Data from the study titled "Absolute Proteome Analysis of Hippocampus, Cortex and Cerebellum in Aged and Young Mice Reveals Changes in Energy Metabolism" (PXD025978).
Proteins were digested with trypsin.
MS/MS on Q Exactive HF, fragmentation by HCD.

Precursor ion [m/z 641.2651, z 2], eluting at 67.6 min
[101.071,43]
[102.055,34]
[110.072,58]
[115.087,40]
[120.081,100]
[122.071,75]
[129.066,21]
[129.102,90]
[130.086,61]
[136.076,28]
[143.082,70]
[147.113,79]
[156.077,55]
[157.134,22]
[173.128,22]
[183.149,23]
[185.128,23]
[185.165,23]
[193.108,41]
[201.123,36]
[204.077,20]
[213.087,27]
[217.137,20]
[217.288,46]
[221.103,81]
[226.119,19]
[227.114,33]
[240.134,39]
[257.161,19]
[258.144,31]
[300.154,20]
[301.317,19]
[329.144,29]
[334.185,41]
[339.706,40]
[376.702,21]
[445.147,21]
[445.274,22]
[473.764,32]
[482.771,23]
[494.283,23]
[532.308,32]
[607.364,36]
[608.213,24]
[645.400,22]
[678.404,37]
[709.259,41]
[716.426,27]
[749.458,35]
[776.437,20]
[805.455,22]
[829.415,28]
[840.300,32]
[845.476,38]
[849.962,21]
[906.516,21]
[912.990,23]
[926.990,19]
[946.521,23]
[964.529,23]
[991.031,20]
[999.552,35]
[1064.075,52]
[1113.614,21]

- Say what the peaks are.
  156.08 y1
227.11 y2
445.15 y4
608.21 y5
709.26 y6
840.30 y7
143.08 b2
329.14 b4
115.09 a2
110.07 imm H
136.08 imm Y

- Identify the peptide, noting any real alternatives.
  AAADLMTYCDAH (high, 99%)

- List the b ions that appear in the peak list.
  b2 and b4.

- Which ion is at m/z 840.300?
  m/z 840.300 is y7: the last 7 residues (MTYCDAH), charge 1+.